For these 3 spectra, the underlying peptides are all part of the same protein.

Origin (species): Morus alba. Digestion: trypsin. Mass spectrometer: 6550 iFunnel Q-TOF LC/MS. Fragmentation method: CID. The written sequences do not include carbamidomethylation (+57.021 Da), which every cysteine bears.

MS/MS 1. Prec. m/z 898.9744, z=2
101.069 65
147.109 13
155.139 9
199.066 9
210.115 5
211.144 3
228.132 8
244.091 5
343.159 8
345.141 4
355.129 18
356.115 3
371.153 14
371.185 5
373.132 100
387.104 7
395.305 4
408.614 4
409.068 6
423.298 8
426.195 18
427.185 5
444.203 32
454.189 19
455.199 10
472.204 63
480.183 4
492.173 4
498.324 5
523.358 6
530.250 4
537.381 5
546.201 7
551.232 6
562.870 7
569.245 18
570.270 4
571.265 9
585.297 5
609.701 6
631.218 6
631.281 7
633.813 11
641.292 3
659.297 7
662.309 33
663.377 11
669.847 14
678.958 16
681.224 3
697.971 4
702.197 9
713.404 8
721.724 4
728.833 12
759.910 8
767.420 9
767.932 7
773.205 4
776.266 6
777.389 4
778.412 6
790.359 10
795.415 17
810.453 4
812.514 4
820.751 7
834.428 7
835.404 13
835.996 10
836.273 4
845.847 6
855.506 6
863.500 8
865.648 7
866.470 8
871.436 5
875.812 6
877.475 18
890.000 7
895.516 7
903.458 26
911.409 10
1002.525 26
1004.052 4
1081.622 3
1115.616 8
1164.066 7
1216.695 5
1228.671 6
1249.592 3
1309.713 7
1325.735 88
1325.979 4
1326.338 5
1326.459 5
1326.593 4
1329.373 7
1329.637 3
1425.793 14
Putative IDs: {"EDQVPLIVIQTNDGQK": 0.99}
Ion assignments: 662.309 [y_6]; 790.359 [y_7]; 903.458 [y_8]; 1002.525 [y_9]; 1115.616 [y_10]; 1228.671 [y_11]; 1325.735 [y_12]; 663.377 [y_12(2+)]; 373.132 [b_3]; 472.204 [b_4]; 795.415 [b_7]; 767.932 [y_14-18(2+)]; 355.129 [b_3-18]; 356.115 [b_3-17]; 454.189 [b_4-18]; 778.412 [b_7-17]; 877.475 [b_8-17]; 345.141 [a_3]; 211.144 [internal-PL]; 228.132 [internal-QV]; 244.091 [internal-DQ]; 343.159 [internal-DQV]; 423.298 [internal-VPLI]

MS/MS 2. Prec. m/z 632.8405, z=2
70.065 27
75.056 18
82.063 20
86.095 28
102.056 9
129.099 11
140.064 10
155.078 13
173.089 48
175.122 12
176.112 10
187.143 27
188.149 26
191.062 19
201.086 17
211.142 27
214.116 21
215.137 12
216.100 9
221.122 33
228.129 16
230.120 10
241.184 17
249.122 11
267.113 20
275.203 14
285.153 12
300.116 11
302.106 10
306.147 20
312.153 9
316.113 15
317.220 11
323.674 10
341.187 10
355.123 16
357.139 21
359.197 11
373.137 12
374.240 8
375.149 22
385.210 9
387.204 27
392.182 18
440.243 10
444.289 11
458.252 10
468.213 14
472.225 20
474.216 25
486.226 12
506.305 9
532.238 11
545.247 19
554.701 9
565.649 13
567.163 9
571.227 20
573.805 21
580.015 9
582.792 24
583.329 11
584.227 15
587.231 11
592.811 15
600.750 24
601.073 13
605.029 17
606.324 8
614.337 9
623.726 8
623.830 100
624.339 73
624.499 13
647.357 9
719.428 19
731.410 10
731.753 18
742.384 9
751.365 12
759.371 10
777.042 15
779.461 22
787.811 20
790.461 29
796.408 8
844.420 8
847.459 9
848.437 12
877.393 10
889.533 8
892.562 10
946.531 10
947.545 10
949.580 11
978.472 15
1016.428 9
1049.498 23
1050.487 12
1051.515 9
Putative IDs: {"EADGIVEYLKK": 0.95}
Ion assignments: 275.203 [y_2]; 779.461 [y_6]; 892.562 [y_7]; 949.580 [y_8]; 201.086 [b_2]; 316.113 [b_3]; 373.137 [b_4]; 486.226 [b_5]; 877.393 [b_8]; 355.123 [b_4-18]; 468.213 [b_5-18]; 102.056 [a_1]; 623.830 [p-18(2+)]; 624.339 [p-17(2+)]; 385.210 [internal-DGIV]; 392.182 [internal-VEY]; 86.095 [imm L/I]

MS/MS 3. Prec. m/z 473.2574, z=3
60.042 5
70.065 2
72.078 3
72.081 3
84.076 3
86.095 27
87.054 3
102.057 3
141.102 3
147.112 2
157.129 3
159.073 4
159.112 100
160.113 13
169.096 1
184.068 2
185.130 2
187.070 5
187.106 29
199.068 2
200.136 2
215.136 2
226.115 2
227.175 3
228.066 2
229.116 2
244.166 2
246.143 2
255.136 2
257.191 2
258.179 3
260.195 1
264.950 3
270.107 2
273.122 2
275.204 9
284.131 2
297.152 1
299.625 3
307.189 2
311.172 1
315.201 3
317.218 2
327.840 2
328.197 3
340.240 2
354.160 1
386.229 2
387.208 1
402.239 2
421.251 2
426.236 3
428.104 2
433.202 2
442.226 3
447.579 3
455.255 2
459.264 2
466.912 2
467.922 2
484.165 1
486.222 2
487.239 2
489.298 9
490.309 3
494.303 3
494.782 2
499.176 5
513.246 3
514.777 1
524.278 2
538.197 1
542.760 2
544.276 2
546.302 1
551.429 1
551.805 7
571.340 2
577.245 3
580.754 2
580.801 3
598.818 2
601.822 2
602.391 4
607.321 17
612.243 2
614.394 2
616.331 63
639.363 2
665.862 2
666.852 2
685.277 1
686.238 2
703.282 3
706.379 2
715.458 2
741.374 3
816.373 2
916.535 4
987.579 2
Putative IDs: {"SVEDASNLIVDKK": 0.99}
Ion assignments: 147.112 [y_1]; 275.204 [y_2]; 489.298 [y_4]; 602.391 [y_5]; 715.458 [y_6]; 916.535 [y_8]; 987.579 [y_9]; 494.303 [y_9(2+)]; 551.805 [y_10(2+)]; 616.331 [y_11(2+)]; 665.862 [y_12(2+)]; 187.106 [b_2]; 703.282 [b_7]; 816.373 [b_8]; 258.179 [y_2-17]; 607.321 [y_11-18(2+)]; 169.096 [b_2-18]; 685.277 [b_7-18]; 159.112 [a_2]; 159.073 [internal-AS]; 187.070 [internal-DA]; 227.175 [internal-LI]; 229.116 [internal-VE]; 72.081 [imm V]; 86.095 [imm L/I]; 87.054 [imm N]; 160.113 [a_2 iso1]

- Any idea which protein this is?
  Protein disulfide-isomerase (L484_013361, W9R743, Morus notabilis).

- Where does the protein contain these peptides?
  EADGIVEYLKK (127-137), SVEDASNLIVDKK (148-160), EDQVPLIVIQTNDGQK (320-335).

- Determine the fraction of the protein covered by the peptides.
  That is 40 of 502 residues, so 8%.